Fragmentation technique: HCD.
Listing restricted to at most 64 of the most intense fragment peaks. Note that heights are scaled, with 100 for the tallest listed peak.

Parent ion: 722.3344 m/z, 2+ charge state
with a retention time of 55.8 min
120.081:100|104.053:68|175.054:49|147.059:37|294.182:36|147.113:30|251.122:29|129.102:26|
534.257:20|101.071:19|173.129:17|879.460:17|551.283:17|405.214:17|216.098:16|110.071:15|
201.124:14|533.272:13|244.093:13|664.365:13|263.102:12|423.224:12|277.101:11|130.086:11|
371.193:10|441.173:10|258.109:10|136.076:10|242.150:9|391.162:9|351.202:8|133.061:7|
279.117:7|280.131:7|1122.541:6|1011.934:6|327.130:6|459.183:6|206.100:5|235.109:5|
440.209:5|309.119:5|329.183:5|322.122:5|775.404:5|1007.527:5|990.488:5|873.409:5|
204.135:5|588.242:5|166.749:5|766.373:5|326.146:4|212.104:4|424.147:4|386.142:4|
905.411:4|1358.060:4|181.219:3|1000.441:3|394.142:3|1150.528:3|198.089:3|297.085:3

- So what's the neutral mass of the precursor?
  1442.654 Da. Working: subtract the proton mass 1.00728 from the m/z, then multiply by 2.

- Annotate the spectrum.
  147.113 -> y1 +K, 294.182 -> y2 +F, 423.224 -> y3 +E, 551.283 -> y4 +Q, 664.365 -> y5 +I, 879.460 -> y7 +SQ, 1122.541 -> y9 +DQ, 175.054 -> b1 +(+43.01)-M, 322.122 -> b2 +F, 129.102 -> y1-H2O, 130.086 -> y1-NH3, 405.214 -> y3-H2O, 533.272 -> y4-H2O, 534.257 -> y4-NH3, 775.404 -> y6-NH3, 990.488 -> y8-NH3, 147.059 -> a1, 198.089 -> int QS-H2O, 216.098 -> int QS, 235.109 -> int FD-CO, 242.150 -> int QI, 244.093 -> int DQ, 258.109 -> int QE, 263.102 -> int FD, 329.183 -> int SQI, 371.193 -> int IQE, 391.162 -> int FDQ, 459.183 -> int DQSQ, 101.071 -> imm Q, 104.053 -> imm M, 120.081 -> imm F

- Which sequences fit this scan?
  (+43.01)-MFDQSQIQEFK
Conf.: 0.99
Could also be: none

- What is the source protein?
  Myosin regulatory light polypeptide 9 (MYL9, P24844), residues 25 to 35 (not unique: other genes encoding it, 3).

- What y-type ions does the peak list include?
  y1, y2, y3, y4, y5, y7 and y9.

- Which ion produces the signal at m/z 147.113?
  m/z 147.113, ion y1, the last residue (K), charge 1+.

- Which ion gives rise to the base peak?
  The peak at m/z 120.081 comes from imm F, that is, the immonium ion of phenylalanine.